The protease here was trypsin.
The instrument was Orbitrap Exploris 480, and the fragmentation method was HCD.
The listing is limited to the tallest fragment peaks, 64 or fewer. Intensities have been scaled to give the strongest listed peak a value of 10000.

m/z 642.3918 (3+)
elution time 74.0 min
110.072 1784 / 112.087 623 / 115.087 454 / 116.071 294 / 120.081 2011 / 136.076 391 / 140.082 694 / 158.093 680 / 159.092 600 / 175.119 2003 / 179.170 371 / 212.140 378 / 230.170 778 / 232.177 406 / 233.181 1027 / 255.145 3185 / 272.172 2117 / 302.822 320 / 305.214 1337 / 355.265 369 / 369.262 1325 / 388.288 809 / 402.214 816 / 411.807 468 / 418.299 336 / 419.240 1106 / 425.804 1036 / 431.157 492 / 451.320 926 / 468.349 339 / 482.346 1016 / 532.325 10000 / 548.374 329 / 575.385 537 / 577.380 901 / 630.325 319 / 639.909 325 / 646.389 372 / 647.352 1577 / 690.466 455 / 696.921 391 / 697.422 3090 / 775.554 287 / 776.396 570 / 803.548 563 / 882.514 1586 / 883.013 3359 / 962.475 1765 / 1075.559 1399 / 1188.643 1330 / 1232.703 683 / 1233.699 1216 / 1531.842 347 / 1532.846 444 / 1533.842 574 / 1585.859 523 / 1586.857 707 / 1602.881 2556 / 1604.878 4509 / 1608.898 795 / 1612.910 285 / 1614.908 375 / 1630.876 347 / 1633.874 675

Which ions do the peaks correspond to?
{"Imm-R-NH3": 112.087, "Imm-F": 120.081, "y1-NH3": 158.093, "Imm-W": 159.092, "y1": 175.119, "y2-NH3": 255.145, "y2": 272.172, "whole tag": 305.214, "b1^2": 369.262, "y3-NH3": 402.214, "y3": 419.240, "b2^2": 425.804, "int WED": 431.157, "b3^2": 482.346, "y4": 532.325, "b4^2": 575.385, "y5-NH3": 630.325, "b5^2": 639.909, "y5": 647.352, "b6^2": 697.422, "y6": 776.396, "y7": 962.475, "y8": 1075.559, "y9": 1188.643}

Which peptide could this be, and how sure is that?
(tmtpro)-K(tmtpro)IIWEDIFPR, probability 0.99